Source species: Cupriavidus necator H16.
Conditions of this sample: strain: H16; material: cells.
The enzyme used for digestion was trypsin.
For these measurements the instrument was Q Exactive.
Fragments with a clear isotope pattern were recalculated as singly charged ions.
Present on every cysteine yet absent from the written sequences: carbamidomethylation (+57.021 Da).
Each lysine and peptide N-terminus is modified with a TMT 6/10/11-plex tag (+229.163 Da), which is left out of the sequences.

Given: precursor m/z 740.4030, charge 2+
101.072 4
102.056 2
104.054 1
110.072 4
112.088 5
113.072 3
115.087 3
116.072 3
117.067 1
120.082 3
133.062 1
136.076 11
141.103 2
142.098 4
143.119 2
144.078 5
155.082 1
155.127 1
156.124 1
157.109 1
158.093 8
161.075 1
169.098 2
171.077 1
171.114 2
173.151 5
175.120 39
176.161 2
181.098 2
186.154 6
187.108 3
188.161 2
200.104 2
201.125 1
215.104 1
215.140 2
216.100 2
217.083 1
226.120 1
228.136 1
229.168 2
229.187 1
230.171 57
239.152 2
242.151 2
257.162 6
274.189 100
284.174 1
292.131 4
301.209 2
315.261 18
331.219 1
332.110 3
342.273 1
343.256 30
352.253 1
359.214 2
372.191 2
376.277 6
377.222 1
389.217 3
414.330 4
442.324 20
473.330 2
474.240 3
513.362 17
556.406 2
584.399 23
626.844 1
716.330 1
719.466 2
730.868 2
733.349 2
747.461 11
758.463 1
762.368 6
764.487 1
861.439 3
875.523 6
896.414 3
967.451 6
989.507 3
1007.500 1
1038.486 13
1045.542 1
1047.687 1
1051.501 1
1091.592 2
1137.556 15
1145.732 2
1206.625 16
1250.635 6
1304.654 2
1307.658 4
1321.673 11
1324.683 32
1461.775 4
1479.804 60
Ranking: {"LVAAYQSEDVR": 0.99}
Elemental formula: C62[13C]4H107N16[15N]O21; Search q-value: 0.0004; Measured neutral mass: 1478.791 Da; Residues the ladder does not order: S7-E8
Fragment ions: y1 175.12 | y2 274.19 | y3 389.22 | y6 733.35 | y7 896.41 | y8 967.45 | y9 1038.49 | y10 1137.56 | b1 343.26 | b2 442.32 | b3 513.36 | b4 584.40 | b5 747.46 | b6 875.52 | b8 1091.59 | b9 1206.63 | y1-18 157.11 | y1-17 158.09 | y2-17 257.16 | y3-17 372.19 | y6-17 716.33 | a1 315.26 | a2 414.33 | a4 556.41 | a5 719.47 | precursor 1479.80 | int. VA-28 143.12 | int. VA 171.11 | int. DV-28 187.11 | int. DV 215.10 | int. QS 216.10 | int. SE 217.08 | int. VAA 242.15 | int. YQ 292.13 | int. SED 332.11 | Q immonium 101.07 | E immonium 102.06 | R-17 immonium 112.09 | Y immonium 136.08 | whole tag 230.17